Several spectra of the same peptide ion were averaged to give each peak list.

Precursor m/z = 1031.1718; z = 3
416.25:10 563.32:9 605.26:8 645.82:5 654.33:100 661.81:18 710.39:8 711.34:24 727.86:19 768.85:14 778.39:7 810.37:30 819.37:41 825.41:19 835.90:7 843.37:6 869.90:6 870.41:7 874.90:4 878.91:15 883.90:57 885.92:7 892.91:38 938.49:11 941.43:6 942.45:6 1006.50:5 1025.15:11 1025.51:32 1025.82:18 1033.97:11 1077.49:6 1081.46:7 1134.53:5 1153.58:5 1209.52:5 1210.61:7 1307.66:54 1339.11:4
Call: TDGVDEEHVVQLVDTFPGQSIDFFGALR
Probability: 99%
Not ruled out: none
Calculated mass: 3090.4934 Da; Protein: Ribulose bisphosphate carboxylase/oxygenase activase, chloroplastic (RCA1, Q9ZT00); Protein positions: 318-345; Organism: Zea mays
Annotated peaks: 416.25 y4 | 563.32 y5 | 710.39 y6 | 825.41 y7 | 938.49 y8 | 1153.58 y10 | 1210.61 y11 | 1307.66 y12 | 654.33 y12(2+) | 727.86 y13(2+) | 778.39 y14(2+) | 835.90 y15(2+) | 1081.46 b10 | 1209.52 b11 | 605.26 b11(2+) | 661.81 b12(2+) | 711.34 b13(2+) | 768.85 b14(2+) | 819.37 b15(2+) | 892.91 b16(2+) | 941.43 b17(2+) | 1033.97 b19(2+) | 1077.49 b20(2+) | 645.82 y12-17(2+) | 810.37 b15-18(2+) | 883.90 b16-18(2+) | 1025.15 prec-18(3+)

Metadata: Sample source (organism): Zea mays. Fragmentation was carried out by CID.